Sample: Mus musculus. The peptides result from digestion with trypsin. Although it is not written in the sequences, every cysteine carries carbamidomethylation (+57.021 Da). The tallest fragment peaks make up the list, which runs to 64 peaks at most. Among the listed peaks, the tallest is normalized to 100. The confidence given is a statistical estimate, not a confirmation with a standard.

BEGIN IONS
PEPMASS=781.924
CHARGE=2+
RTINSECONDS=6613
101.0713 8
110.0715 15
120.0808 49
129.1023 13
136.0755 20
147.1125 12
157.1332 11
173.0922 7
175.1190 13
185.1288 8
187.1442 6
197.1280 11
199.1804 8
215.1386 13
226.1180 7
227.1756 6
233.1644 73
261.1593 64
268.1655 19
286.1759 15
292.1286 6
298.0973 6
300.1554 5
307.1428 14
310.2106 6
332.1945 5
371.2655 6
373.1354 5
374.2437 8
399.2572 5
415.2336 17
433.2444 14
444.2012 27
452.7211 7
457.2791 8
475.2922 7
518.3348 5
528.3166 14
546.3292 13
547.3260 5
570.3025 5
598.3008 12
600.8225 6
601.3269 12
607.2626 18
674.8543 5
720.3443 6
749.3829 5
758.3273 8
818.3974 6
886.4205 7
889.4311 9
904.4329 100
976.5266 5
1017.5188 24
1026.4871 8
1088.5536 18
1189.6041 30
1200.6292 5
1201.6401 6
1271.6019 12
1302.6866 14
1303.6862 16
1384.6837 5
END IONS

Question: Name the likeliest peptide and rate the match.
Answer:
  FIITALPSIYHCK - 99%

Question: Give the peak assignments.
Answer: 147.1125 is y1 +K | 307.1428 is y2 +C | 444.2012 is y3 +H | 607.2626 is y4 +Y | 720.3443 is y5 +I | 904.4329 is y7 +PS | 452.7211 is y7 2+ | 1017.5188 is y8 +L | 1088.5536 is y9 +A | 1189.6041 is y10 +T | 1302.6866 is y11 +I | 261.1593 is b2 +FI | 374.2437 is b3 +I | 475.2922 is b4 +T | 546.3292 is b5 +A | 129.1023 is y1-H2O | 886.4205 is y7-H2O | 457.2791 is b4-H2O | 528.3166 is b5-H2O | 233.1644 is a2 | 518.3348 is a5 | 157.1332 is AL-CO internal | 173.0922 is TA internal | 185.1288 is AL internal | 187.1442 is IT-CO internal | 197.1280 is IT-H2O internal | 199.1804 is II-CO internal | 215.1386 is IT internal | 227.1756 is II internal | 268.1655 is ITA-H2O internal | 286.1759 is ITA internal | 298.0973 is HC internal | 399.2572 is IITA internal | 598.3008 is PSIYH internal | 758.3273 is PSIYHC internal | 110.0715 is imm(H) | 120.0808 is imm(F) | 136.0755 is imm(Y) | 1303.6862 is y11 M+1

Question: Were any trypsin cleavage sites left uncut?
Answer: Zero missed sites.

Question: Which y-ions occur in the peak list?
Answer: y1, y2, y3, y4, y5, y7, y8, y9, y10 and y11.

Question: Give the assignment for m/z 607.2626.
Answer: The signal at m/z 607.2626 corresponds to y4, namely the last 4 residues (YHCK), charge 1+.